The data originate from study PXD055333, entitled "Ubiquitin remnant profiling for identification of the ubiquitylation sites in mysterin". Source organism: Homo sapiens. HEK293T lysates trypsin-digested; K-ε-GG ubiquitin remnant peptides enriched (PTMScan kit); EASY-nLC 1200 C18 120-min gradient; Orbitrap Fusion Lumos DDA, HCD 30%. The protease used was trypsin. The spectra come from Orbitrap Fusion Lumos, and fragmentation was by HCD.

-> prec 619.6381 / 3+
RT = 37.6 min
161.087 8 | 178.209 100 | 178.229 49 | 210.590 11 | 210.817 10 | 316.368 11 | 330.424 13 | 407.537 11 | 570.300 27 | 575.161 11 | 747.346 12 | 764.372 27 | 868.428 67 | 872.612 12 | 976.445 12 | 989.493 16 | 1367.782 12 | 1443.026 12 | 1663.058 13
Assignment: (+42.01)-SHPSPQAK(+114.04)PSNPSNPR, probability 0.60
Precursor neutral mass: 1855.892 Da
Matched peaks: 570.300 y(5)+, 747.346 b(7)+, 868.428 y(8)+, 989.493 b(8)+